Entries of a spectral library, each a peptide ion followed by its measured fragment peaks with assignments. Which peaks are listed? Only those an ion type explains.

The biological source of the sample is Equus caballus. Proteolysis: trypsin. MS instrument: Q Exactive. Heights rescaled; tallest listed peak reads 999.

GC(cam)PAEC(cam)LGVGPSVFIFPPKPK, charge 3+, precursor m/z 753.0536
(102.055,57) imm. E; (120.081,556) imm. F; (129.102,290) y1-H2O; (130.086,57) y1-NH3; (133.043,81) imm. C(cam); (147.113,67) y1; (190.065,133) a2; (218.059,246) b2; (224.103,162) internal GPS-H2O; (226.155,295) y2-H2O
(242.113,64) internal GPS; (244.166,239) y2; (283.687,48) y5++; (298.140,163) internal PAE; (323.208,470) internal PPK; (331.144,89) internal C(cam)LG; (458.170,165) internal C(cam)PAE; (469.315,147) y4; (470.277,62) internal FPPK; (566.367,999) y5
(571.254,69) internal PAEC(cam)L; (628.276,119) internal PAEC(cam)LG; (713.435,283) y6; (826.515,64) y7; (973.588,141) y8; (1072.653,51) y9; (1256.734,59) y11; (1313.770,142) y12
Posterior probability: 0.99